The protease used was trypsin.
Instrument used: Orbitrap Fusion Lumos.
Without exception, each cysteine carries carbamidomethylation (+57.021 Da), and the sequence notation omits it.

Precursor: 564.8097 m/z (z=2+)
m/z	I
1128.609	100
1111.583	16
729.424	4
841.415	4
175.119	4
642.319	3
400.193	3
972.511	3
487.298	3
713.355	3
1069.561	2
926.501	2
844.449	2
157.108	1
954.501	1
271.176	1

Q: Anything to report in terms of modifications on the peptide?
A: No reportable modification.

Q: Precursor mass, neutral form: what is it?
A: A neutral mass of 1127.605 Da follows from (m/z − 1.00728) × 2.

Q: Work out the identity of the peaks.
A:
175.12: y1
487.30: y4
729.42: y6
844.45: y7
972.51: y8
400.19: b3
642.32: b5
713.36: b6
841.42: b7
954.50: b8
157.11: y1-18
271.18: y2-17
926.50: a8
1128.61: prec

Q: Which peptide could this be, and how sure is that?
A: RQDLEAQIR
Posterior probability: 0.99

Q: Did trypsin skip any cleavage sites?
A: n = 1; after R1.

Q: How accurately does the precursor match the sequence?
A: The deviation from the calculated m/z of 564.8096 is +0.1 ppm.

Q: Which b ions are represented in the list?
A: b3, b5, b6, b7 and b8.

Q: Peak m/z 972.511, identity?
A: At m/z 972.511 the ion is y8, which denotes the last 8 residues (QDLEAQIR), charge 1+.